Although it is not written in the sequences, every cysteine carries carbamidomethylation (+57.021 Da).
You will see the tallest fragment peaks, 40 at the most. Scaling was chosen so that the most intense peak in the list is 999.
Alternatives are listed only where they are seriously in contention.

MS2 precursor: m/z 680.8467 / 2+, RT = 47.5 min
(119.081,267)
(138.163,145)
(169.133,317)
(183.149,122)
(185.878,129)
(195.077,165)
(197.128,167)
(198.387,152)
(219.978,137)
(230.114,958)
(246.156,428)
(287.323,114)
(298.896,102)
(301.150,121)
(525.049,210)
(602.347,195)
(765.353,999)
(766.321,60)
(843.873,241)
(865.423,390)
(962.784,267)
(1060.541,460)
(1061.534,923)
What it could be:
#1 TQAPVVSYPGDAR (90%)
PTMs: none
Chemical formula: C59H93N17O20
Monoisotopic mass: 1359.6783 Da
Mass error: +0.4 ppm
Residues whose order the peaks leave open: T1-Q2, P4-V6, S7-D11, A12-R13
Marked peaks:
* 246.156 = y(2) +AR
* 765.353 = y(7)
* 1060.541 = y(10) +PVV
* 230.114 = b(2) +TQ
* 301.150 = b(3) +A
* 169.133 = internal PV-CO
* 197.128 = internal PV

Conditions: Sample species: Drosophila melanogaster. Conditions of this sample: strain: w1118; material: sperm from seminal vesicles; time: 7 days old; medium: cornmeal medium. The protease here was trypsin. Spectrometer: Q Exactive.